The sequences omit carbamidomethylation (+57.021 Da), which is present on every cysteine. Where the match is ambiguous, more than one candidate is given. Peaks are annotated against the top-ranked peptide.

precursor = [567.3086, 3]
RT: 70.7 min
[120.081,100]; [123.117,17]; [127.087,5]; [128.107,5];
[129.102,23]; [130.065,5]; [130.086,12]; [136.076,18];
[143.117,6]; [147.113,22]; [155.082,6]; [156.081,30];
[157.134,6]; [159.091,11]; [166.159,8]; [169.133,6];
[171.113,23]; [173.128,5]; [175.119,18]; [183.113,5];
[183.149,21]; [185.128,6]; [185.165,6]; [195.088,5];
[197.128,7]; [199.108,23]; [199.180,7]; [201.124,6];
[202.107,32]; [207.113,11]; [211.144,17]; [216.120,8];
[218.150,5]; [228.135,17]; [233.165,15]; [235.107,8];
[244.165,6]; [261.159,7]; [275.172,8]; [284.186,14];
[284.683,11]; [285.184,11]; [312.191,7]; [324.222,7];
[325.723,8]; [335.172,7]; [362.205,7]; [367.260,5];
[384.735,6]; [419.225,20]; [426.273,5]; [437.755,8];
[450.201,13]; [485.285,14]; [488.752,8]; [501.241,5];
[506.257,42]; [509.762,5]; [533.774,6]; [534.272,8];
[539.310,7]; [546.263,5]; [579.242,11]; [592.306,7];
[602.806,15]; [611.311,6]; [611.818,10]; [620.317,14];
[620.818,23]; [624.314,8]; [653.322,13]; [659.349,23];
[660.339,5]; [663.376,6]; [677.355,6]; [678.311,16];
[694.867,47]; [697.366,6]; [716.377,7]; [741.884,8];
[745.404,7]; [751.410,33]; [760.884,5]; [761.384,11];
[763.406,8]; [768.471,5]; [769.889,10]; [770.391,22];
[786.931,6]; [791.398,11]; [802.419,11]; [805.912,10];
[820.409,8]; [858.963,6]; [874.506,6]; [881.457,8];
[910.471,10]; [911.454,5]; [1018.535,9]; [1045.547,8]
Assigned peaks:
694.867,y12 2+
751.410,y13 2+
659.349,y11 2+
171.113,a2
199.108,b2
136.076,Imm-Y
175.119,y1
602.806,y10 2+
488.752,y8 2+
763.406,b14 2+
312.191,b3
786.931,y14 2+
546.263,y9 2+
Peptide call: (+26)-TALALLDRPNEYAAR
Reliability: low

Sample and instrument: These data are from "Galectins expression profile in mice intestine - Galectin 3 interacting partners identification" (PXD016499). Source organism: Mus musculus. Conditions of this sample: strain: C57BL/6; material: jejunum enterocytes. Proteins were cut into peptides with trypsin. Method used for fragmentation: HCD.